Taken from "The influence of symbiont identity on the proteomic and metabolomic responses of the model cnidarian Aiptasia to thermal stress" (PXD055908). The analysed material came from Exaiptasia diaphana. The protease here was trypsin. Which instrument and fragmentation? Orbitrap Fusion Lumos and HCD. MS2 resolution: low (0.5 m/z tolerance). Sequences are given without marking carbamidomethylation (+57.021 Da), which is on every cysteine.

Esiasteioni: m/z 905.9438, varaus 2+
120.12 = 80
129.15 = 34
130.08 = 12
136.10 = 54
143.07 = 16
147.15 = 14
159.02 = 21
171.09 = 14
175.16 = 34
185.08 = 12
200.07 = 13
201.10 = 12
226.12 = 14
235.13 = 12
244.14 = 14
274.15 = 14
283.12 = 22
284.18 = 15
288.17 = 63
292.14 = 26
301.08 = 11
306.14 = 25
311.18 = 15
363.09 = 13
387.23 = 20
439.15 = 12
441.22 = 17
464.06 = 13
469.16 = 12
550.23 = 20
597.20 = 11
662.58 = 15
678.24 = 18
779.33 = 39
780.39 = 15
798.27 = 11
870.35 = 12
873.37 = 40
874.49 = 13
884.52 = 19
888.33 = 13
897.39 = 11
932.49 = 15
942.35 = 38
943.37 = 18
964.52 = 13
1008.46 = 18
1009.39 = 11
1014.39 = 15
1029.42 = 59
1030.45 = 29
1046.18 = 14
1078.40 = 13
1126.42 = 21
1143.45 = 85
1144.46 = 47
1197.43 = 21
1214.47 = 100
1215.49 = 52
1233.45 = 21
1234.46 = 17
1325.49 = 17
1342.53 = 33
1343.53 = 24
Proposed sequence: ASFYQANSYTQYLVR (confidence 0.99)
Formula: C83H119N21O25; Calculated monoisotopic mass: 1809.8686 Da; Precursor mass error: +2.5 ppm; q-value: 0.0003; Source protein: Uncharacterized protein (A0A913X7I8); Residues: 3844-3858
Peak identities: y1 175.16, y2 274.15, y3 387.23, y4 550.23, y5 678.24, y6 779.33, y7 942.35, y8 1029.42, y9 1143.45, y10 1214.47, y11 1342.53, y14 2+ 870.35, b2 159.02, b3 306.14, b4 469.16, b5 597.20, y9-NH3 1126.42, b9-H2O 1014.39, a11 1233.45, immonium F 120.12, immonium Y 136.10, y6 M+1 780.39, y7 M+1 943.37, y8 M+1 1030.45, y9 M+1 1144.46, y10 M+1 1215.49, y11 M+1 1343.53